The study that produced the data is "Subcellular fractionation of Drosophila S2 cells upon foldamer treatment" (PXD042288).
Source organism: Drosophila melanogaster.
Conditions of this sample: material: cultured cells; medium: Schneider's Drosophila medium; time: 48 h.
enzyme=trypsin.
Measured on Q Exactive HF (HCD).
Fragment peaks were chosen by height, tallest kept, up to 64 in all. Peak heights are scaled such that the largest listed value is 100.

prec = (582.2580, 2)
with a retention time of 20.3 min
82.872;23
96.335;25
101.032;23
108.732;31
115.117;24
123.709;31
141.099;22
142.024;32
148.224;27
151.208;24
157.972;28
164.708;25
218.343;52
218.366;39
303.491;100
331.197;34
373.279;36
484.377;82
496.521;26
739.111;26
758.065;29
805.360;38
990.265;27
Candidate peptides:
  EAASSEEEPSK [toss-up, 60%]
Measured neutral mass: 1162.501 Da
Peak annotations:
82.872;23 unassigned
96.335;25 unassigned
101.032;23 unassigned
108.732;31 unassigned
115.117;24 unassigned
123.709;31 unassigned
141.099;22 unassigned
142.024;32 unassigned
148.224;27 unassigned
151.208;24 unassigned
157.972;28 unassigned
164.708;25 unassigned
218.343;52 unassigned
218.366;39 unassigned
303.491;100 unassigned
331.197;34 y3
373.279;36 unassigned
484.377;82 unassigned
496.521;26 unassigned
739.111;26 unassigned
758.065;29 unassigned
805.360;38 y7
990.265;27 unassigned